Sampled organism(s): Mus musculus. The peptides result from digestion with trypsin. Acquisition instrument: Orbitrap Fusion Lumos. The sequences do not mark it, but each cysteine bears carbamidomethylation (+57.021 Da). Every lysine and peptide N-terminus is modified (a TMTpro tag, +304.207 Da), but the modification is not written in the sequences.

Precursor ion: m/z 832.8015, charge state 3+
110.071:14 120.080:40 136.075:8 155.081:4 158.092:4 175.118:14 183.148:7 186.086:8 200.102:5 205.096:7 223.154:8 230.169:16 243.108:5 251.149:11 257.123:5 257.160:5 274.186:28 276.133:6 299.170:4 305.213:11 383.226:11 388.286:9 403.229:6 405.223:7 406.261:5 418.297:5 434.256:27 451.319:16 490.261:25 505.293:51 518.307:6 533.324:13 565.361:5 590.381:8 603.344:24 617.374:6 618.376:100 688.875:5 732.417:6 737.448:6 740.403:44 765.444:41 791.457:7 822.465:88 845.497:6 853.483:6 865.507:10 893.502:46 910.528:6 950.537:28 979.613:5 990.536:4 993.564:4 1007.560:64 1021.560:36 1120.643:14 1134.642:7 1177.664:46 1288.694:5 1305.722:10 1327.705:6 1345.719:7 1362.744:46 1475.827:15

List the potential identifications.
EALFGAQLGQGLGPIHLSEVR
Estimated confidence: secure

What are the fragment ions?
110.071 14 H immonium
120.080 40 F immonium
136.075 8 ?
155.081 4 internal GP
158.092 4 y(1)-NH3
175.118 14 y(1)
183.148 7 ?
186.086 8 internal GQ
200.102 5 internal AQ
205.096 7 internal FG
223.154 8 internal IH-CO
230.169 16 ?
243.108 5 internal GQG
251.149 11 internal IH
257.123 5 internal GAQ
257.160 5 y(2)-NH3
274.186 28 y(2)
276.133 6 internal FGA
299.170 4 internal QLG
305.213 11 tag ion
383.226 11 ?
388.286 9 ?
403.229 6 y(3)
405.223 7 internal GPIH
406.261 5 a(1)
418.297 5 ?
434.256 27 b(1)
451.319 16 ?
490.261 25 y(4)
505.293 51 b(2)
518.307 6 ?
533.324 13 ?
565.361 5 ?
590.381 8 a(3)
603.344 24 y(5)
617.374 6 ?
618.376 100 b(3)
688.875 5 ?
732.417 6 ?
737.448 6 a(4)
740.403 44 y(6)
765.444 41 b(4)
791.457 7 ?
822.465 88 b(5)
845.497 6 ?
853.483 6 y(7)
865.507 10 a(6)
893.502 46 b(6)
910.528 6 ?
950.537 28 y(8)
979.613 5 ?
990.536 4 y(9)-NH3
993.564 4 a(7)
1007.560 64 y(9)
1021.560 36 b(7)
1120.643 14 y(10)
1134.642 7 b(8)
1177.664 46 y(11)
1288.694 5 y(12)-NH3
1305.722 10 y(12)
1327.705 6 ?
1345.719 7 y(13)-NH3
1362.744 46 y(13)
1475.827 15 y(14)

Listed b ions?
b1, b2, b3, b4, b5, b6, b7 and b8.